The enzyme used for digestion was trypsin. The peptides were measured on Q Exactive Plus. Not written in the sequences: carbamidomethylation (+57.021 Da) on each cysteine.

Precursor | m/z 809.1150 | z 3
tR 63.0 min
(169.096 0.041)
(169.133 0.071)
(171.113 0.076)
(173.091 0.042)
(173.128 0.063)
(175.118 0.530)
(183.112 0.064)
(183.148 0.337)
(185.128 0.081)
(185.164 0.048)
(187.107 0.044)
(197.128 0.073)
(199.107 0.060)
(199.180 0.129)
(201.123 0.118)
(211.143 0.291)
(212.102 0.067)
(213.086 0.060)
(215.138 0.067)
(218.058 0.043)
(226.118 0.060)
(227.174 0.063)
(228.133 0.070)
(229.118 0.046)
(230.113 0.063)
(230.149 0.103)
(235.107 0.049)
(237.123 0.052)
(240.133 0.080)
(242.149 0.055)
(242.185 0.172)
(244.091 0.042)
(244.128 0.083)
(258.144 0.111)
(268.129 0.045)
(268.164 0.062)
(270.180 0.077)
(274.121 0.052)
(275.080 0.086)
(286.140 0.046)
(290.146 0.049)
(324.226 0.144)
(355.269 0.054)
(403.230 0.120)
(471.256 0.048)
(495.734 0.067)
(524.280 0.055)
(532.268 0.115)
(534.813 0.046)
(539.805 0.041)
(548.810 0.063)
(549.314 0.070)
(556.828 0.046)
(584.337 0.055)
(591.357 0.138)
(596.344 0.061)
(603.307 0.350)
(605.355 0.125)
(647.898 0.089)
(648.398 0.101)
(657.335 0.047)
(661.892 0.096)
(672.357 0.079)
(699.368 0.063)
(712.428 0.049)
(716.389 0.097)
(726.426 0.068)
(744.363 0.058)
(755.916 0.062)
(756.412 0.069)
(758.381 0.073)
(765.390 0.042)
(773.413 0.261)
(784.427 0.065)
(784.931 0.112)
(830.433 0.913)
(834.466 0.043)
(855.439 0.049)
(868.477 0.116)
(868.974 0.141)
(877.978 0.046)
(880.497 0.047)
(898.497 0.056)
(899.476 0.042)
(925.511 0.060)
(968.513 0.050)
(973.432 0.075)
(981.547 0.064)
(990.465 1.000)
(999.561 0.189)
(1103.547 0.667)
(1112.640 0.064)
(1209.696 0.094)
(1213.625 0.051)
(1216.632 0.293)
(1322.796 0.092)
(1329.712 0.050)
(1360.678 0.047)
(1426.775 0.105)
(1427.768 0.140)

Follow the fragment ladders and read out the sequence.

At charge 3+, a precursor m/z of 809.1150 gives a neutral mass of 2424.323 Da.

With water plus a proton (19.018) as the starting point, the y ladder from the C-terminus reads:
y1 175.118: +156.100 = R
y2 290.146: +115.028 = D
y3 403.230: +113.084 = L/I
y4 532.268: +129.038 = E
y5 603.307: +71.039 = A
y6 716.389: +113.082 = L/I
y7 773.413: +57.024 = G
y8 830.433: +57.020 = G
y9 990.465: +160.032 = C(+57.02)
y10 1103.547: +113.082 = L/I
y11 1216.632: +113.085 = L/I
y12 1329.712: +113.080 = L/I
y13 1426.775: +97.063 = P
Gap from the last y ion to MH+: 998.56 = a gap of unknown composition

The b-ion series, read from the N-terminus, with a start of 1.007 (one proton):
b2 242.185: +241.178 = a gap consistent with K + L/I
b3 355.269: +113.084 = L/I
b5 584.337: +229.068 = a gap consistent with D + N
b6 712.428: +128.091 = K
b8 999.561: +287.133 = a gap consistent with M + R, or T + W
b10 1209.696: +210.135 = a gap consistent with L/I + P
b11 1322.796: +113.100 = L/I

Putting the steps together: [241.178 Da]L[229.068 Da]K[287.133 Da]PLLLCGGLAELDR. This is not a full sequence. L = Leu or Ile.

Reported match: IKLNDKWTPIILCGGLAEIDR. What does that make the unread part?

- IK: calculated 241.179, observed 241.178
- ND: calculated 229.070, observed 229.068
- WT: calculated 287.127, observed 287.133
The peptide's calculated mass is 2424.320 Da.

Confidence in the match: confident
Identified fragments:
990.465	y9
830.433	y8
1103.547	y10
175.118	y1
603.307	y5
183.148	internal PI-CO
1216.632	y11
211.143	internal PI
773.413	y7
999.561	b8
242.185	b2
324.226	internal PII
1427.768	y13 13C
199.180	internal II-CO
605.355	b10 2+
403.230	y3
201.123	internal ID-CO
532.268	y4
1426.775	y13
716.389	y6
661.892	b11 2+
1209.696	b10
1322.796	b11
275.080	internal CGG
244.128	internal DK
185.128	internal LA
171.113	internal GL
973.432	y9-NH3
169.133	b3-H2O 2+
549.314	b9 2+ 13C
228.133	internal LN
495.734	y9 2+
981.547	b8-H2O
699.368	y6-NH3
227.174	internal II
548.810	b9 2+
596.344	b10-H2O 2+
199.107	internal TP
584.337	b5
242.149	internal GLA
355.269	b3
274.121	internal LC
1329.712	y12
290.146	y2
712.428	b6
471.256	internal KLND
880.497	b7-H2O
229.118	internal ID
218.058	internal CG
539.805	b9-H2O 2+